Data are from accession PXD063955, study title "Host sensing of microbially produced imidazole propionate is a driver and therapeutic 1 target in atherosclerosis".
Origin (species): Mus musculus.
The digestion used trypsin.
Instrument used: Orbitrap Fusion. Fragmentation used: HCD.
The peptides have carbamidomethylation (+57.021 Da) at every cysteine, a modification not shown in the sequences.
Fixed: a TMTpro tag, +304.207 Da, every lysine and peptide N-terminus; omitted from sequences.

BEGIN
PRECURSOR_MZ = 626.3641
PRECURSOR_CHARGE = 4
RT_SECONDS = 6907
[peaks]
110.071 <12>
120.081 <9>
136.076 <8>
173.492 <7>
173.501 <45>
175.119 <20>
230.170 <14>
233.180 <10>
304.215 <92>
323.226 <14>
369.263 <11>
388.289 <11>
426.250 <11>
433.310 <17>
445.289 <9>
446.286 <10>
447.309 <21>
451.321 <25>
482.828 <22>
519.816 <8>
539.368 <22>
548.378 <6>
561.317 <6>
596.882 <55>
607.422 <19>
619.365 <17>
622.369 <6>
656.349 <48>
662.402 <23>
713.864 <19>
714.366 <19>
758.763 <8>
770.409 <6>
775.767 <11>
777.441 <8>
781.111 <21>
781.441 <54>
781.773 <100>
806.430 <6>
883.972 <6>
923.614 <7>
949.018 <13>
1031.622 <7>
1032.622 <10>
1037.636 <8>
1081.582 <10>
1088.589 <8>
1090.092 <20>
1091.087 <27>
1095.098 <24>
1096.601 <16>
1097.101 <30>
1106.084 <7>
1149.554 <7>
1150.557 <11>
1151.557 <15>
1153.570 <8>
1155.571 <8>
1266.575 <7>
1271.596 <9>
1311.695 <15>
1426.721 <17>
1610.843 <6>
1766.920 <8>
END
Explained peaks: y1 (175.119) | y2 (607.422) | y2 2+ (304.215) | y4 2+ (426.250) | y6 (1081.582) | y8 (1311.695) | y8 2+ (656.349) | b1 2+ (369.263) | b3 2+ (447.309) | b4 2+ (482.828) | b5 2+ (539.368)
Top candidate: KGVAINMVTEEDKR (90%)
Molecular formula: C90[13C]21H191N23[15N]6O32S
Calculated mass: 2501.4457 Da
Precursor mass error: -7.4 ppm
Share of listed intensity explained: 26%
Bond coverage: 9 of 13
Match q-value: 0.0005
Organism: Mus musculus
Precursor neutral mass: 2501.427 Da